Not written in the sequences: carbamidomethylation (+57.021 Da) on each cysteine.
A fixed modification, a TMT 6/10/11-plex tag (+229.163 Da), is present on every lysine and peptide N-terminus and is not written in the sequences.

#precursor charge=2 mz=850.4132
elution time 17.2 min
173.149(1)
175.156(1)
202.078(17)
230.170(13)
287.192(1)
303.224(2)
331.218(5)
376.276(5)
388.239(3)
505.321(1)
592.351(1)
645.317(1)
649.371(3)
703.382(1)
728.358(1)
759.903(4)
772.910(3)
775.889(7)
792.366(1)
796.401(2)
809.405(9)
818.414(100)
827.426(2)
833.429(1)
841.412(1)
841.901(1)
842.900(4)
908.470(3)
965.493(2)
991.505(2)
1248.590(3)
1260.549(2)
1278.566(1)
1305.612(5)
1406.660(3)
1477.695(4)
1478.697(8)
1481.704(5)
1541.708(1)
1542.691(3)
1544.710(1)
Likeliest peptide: TGPCM[Oxidation]VCGSEK [secure, 99%]
Precursor error: -1.6 ppm
Intensity explained: 70%
Cleavages seen: 9 of 10
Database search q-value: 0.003
Measured neutral mass: 1698.812 Da
Order taken from the database: P3-C4
Fragment annotation: {"y1": 376.276, "y2": 505.321, "y3": 592.351, "y4": 649.371, "y5": 809.405, "y6": 908.470, "b1": 331.218, "b2": 388.239, "b4": 645.317, "b5": 792.366, "y7-64": 991.505, "y9-64": 1248.590, "y10-64": 1305.612, "b5-64": 728.358, "b6-64": 827.426, "b10-64": 1260.549, "a1": 303.224, "precursor-64(2+)": 818.414, "precursor-18(2+)": 841.412, "precursor-17(2+)": 841.901, "whole tag": 230.170}

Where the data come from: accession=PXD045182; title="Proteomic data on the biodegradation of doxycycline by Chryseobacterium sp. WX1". Species: Chryseobacterium sp. P567. Sample conditions: strain: WX1; material: cells; time: 24 h; medium: doxycycline degradation medium. Protease for the digest: trypsin. Peptides were fragmented with HCD and the spectra were recorded on Orbitrap Exploris 480.